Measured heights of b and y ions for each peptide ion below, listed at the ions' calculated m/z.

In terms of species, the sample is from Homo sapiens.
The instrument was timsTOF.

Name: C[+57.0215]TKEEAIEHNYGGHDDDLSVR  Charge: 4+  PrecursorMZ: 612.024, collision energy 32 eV
361.219=31 [y3]
390.181=19 [b3]
474.303=80 [y4]
478.725=100 [y8^2]
507.236=26 [y9^2]
519.223=28 [b4]
535.747=44 [y10^2]
549.748=46 [b9^2]
589.330=34 [y5]
606.769=38 [b10^2]
617.278=40 [y11^2]
648.266=31 [b5]
674.300=45 [y12^2]
688.301=51 [b11^2]
704.357=11 [y6]
716.812=25 [b12^2]
719.303=44 [b6]
742.829=34 [y13^2]
745.322=31 [b13^2]
807.351=24 [y14^2]
819.384=55 [y7]
832.387=34 [b7]
863.893=58 [y15^2]
899.411=31 [y16^2]
961.430=48 [b8]
963.932=28 [y17^2]
1013.465=33 [y9]
1028.454=28 [y18^2]
1070.486=70 [y10]
1098.488=13 [b9]

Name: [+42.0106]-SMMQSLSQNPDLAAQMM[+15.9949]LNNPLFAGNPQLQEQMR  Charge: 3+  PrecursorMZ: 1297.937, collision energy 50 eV
563.261=9 [y4]
691.319=56 [y5]
814.914=100 [y14^2]
932.462=55 [y7]
1029.515=40 [y8]
1259.604=8 [y22^2]

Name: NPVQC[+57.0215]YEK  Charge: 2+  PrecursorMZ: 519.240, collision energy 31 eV
276.155=44 [y2]
439.219=68 [y3]
439.230=56 [b4]
599.249=100 [y4]
599.261=44 [b5]
727.308=45 [y5]
826.376=84 [y6]
923.429=41 [y7]

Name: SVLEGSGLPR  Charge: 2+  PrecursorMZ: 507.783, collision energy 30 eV
429.234=26 [b4]
442.277=30 [y4]
529.309=28 [y5]
586.331=71 [y6]
715.373=100 [y7]
828.457=19 [y8]

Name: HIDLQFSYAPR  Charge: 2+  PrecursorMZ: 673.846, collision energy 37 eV
251.150=60 [b2]
272.172=62 [y2]
343.209=100 [y3]
366.177=34 [b3]
479.261=34 [b4]
506.272=33 [y4]
593.304=93 [y5]
607.320=59 [b5]
740.373=93 [y6]
754.388=7 [b6]
841.420=35 [b7]
868.431=41 [y7]
981.515=24 [y8]
1004.484=32 [b8]
1075.521=28 [b9]
1096.542=62 [y9]
1209.626=49 [y10]

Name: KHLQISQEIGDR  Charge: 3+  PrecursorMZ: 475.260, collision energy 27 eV
347.167=47 [y3]
379.245=24 [b3]
460.251=68 [y4]
482.764=46 [b8^2]
507.304=43 [b4]
589.294=100 [y5]
620.388=43 [b5]
707.420=42 [b6]
717.353=59 [y6]
804.385=30 [y7]
835.478=17 [b7]
964.521=38 [b8]

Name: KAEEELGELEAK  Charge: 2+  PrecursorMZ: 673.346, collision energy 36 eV
218.150=17 [y2]
329.182=100 [b3]
347.193=41 [y3]
458.225=70 [b4]
460.277=77 [y4]
587.267=47 [b5]
589.319=38 [y5]
646.341=85 [y6]
700.351=63 [b6]
757.373=15 [b7]
759.425=62 [y7]
886.415=55 [b8]
888.467=12 [y8]
999.499=36 [b9]
1017.510=26 [y9]
1128.542=22 [b10]
1146.552=26 [y10]
1199.579=12 [b11]
1217.590=47 [y11]

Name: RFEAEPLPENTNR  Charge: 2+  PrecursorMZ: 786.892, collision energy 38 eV
390.210=51 [y3]
433.219=100 [b3]
504.252=50 [y4]
633.295=39 [y5]
633.299=78 [b5]
730.348=54 [y6]
730.352=98 [b6]
940.485=42 [y8]
1069.531=18 [b9]
1140.564=20 [y10]
1183.574=28 [b10]

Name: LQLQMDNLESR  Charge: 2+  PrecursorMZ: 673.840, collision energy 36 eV
355.234=21 [b3]
504.278=50 [y4]
614.333=100 [b5]
618.321=50 [y5]
733.348=66 [y6]
864.388=54 [y7]
992.447=42 [y8]
1105.531=42 [y9]
1233.589=33 [y10]